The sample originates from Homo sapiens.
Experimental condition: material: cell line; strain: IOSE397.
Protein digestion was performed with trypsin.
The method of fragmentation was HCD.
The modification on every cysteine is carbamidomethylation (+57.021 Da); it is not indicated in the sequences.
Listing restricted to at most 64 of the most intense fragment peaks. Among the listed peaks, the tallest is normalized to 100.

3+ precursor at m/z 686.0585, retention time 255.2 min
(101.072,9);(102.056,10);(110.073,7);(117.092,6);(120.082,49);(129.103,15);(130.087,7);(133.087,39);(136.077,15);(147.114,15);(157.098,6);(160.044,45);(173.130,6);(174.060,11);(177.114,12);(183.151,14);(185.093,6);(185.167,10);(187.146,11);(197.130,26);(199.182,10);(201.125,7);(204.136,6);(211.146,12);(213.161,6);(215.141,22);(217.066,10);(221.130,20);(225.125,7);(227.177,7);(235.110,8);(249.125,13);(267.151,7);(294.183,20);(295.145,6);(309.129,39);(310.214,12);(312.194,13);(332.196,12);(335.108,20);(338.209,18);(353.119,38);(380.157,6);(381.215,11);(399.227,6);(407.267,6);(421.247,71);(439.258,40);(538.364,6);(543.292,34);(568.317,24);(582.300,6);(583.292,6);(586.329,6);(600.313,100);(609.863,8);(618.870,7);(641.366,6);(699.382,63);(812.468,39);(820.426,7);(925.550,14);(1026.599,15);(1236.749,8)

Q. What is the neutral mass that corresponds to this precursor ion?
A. Multiplying (m/z − 1.00728) by 3 gives a neutral mass of 2055.154 Da.

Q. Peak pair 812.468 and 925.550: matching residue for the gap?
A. The spacing of 113.082 matches leucine or isoleucine (L/I), whose residue mass is 113.084.

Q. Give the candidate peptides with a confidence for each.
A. (-17.03)-QIITFFSPLTILVGPNGAGK (confidence 99%)

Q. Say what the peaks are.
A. imm. Q 101.07; imm. F 120.08; y1-18 129.10; y1-17 130.09; y1 147.11; internal VG 157.10; internal PL-28 183.15; internal SP 185.09; internal LV-28 185.17; internal IT-28 187.15; a2 197.13; internal II-28 199.18; y2 204.14; internal PL 211.15; internal LV 213.16; internal IT 215.14; internal TF-28 221.13; b2 225.13; internal II 227.18; internal FS 235.11; internal TF 249.13; internal FF-28 267.15; internal PLT-18 294.18; internal FF 295.15; a3 310.21; internal PLT 312.19; y4 332.20; b3 338.21; internal SPLT 399.23; b4-18 421.25; b4 439.26; internal PLTIL 538.36; y6 543.29; b5-18 568.32; y7-17 583.29; b5 586.33; y7 600.31; y13-18^2+ 609.86; y13^2+ 618.87; y8 699.38; y9 812.47; b7 820.43; y10 925.55; y11 1026.60; y13 1236.75

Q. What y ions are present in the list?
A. y1, y2, y4, y6, y7, y8, y9, y10, y11 and y13.

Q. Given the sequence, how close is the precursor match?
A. Calculation gives m/z 686.0541, hence an error of +6.4 ppm.

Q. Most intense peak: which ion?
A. The signal at m/z 600.313 is annotated y7: the last 7 residues (GPNGAGK), charge 1+.